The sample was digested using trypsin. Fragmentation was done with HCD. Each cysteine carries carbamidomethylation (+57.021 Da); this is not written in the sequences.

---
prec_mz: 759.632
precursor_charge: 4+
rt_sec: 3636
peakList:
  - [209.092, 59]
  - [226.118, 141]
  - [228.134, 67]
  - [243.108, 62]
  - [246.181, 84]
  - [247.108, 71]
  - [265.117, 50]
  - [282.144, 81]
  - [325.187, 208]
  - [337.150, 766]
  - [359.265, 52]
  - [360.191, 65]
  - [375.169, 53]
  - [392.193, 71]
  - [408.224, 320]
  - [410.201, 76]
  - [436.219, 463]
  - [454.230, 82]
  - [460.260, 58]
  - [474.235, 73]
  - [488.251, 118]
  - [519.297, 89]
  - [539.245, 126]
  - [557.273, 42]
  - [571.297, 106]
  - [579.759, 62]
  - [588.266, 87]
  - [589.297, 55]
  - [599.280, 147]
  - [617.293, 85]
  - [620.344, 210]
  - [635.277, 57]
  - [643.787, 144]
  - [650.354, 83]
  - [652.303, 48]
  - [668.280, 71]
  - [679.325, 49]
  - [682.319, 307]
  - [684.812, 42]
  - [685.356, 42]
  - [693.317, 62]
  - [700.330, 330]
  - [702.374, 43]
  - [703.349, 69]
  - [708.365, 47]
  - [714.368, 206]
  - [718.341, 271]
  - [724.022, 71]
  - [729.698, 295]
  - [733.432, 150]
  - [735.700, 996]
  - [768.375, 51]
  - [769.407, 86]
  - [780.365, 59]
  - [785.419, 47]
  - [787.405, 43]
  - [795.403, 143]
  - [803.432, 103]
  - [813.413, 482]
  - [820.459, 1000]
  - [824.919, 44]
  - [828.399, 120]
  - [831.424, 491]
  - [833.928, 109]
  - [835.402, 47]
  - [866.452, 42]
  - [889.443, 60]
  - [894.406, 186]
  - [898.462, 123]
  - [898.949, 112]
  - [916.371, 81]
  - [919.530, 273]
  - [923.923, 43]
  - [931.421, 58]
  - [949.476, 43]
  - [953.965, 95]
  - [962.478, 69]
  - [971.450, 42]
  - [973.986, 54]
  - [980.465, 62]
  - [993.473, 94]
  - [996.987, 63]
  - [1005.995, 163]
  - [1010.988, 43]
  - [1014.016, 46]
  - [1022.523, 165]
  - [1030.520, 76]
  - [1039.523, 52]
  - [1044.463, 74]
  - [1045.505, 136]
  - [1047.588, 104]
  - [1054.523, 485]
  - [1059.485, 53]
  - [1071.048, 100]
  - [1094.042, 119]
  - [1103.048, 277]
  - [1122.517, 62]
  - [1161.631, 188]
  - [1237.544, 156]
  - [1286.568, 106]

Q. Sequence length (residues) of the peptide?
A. 26 amino acid residues.

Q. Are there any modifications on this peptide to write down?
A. Yes, the following: oxidation on M14.

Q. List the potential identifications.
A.
#1 EPQVYTLPPSQEEM[Oxidation]TKNQVSLTCLVK 99%

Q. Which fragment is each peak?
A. 246.18 is y2; 359.27 is y3; 519.30 is y4; 620.34 is y5; 733.43 is y6; 820.46 is y7; 919.53 is y8; 1047.59 is y9; 1161.63 is y10; 769.41 is y13²⁺; 833.93 is y14²⁺; 962.48 is y16²⁺; 1006.00 is y17²⁺; 1054.52 is y18²⁺; 703.35 is y18³⁺; 1103.05 is y19²⁺; 735.70 is y19³⁺; 454.23 is b4; 617.29 is b5; 718.34 is b6; 831.42 is b7; 803.43 is y7-NH3; 824.92 is y14-H2O²⁺; 889.44 is y15-H2O²⁺; 953.97 is y16-NH3²⁺; 996.99 is y17-H2O²⁺; 1022.52 is y18-CH4SO²⁺; 1071.05 is y19-CH4SO²⁺; 1094.04 is y19-H2O²⁺; 209.09 is b2-H2O; 337.15 is b3-H2O; 436.22 is b4-H2O; 599.28 is b5-H2O; 700.33 is b6-H2O; 813.41 is b7-H2O; 589.30 is a5; 226.12 is int PQ; 228.13 is int QV; 243.11 is int NQ; 247.11 is int YT-H2O; 265.12 is int YT; 282.14 is int PPS; 325.19 is int PQV; 375.17 is int LTC; 410.20 is int PPSQ; 474.24 is int TCLV; 488.25 is int PQVY; 539.25 is int PPSQE

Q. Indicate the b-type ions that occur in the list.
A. b4, b5, b6 and b7.

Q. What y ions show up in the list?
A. y2, y3, y4, y5, y6, y7, y8, y9, y10, y13, y14, y16, y17, y18 and y19.

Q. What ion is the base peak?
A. It is y7 at m/z 820.459: the last 7 residues (SLTCLVK), charge 1+.